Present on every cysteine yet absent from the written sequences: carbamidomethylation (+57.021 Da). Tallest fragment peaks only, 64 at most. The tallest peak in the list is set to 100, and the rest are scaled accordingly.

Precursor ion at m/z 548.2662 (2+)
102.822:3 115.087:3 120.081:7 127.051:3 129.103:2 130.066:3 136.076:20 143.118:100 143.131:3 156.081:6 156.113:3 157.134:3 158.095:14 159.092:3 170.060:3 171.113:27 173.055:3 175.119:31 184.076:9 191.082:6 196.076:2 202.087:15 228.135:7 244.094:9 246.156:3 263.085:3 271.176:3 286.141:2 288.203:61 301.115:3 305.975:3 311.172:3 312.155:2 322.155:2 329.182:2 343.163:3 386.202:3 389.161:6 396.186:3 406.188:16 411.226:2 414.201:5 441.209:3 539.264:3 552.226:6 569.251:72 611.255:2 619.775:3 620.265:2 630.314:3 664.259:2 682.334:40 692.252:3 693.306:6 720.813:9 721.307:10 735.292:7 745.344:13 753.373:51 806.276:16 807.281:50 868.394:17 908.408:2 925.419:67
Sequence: GLGDAIYCAR (confidence 99%)
Modifications: only the fixed ones; Monoisotopic mass: 1094.5179 Da; Explained intensity: 64%; From protein: UTP--glucose-1-phosphate uridylyltransferase (gtaB1, Q180Y5); Position in protein: 110-119; Protein's organism: Clostridioides difficile; Observed mass: 1094.518 Da
Matched peaks:
136.08	imm. Y
143.12	a2
158.10	y1-17
171.11	b2
173.06	internal-GD
175.12	y1
228.14	b3
244.09	internal-GDA
246.16	y2
286.14	internal-LGD
343.16	b4
386.20	a5
389.16	y3-17
396.19	b5-18
406.19	y3
414.20	b5
539.26	prec-18^2
552.23	y4-17
569.25	y4
682.33	y5
753.37	y6
868.39	y7
925.42	y8

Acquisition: The sample was taken from Clostridioides difficile 630. Conditions of this sample: strain: 630; material: spores; extract: total spore proteins, urea 8 M. Protease for the digest: trypsin. Measured on Q Exactive HF (HCD).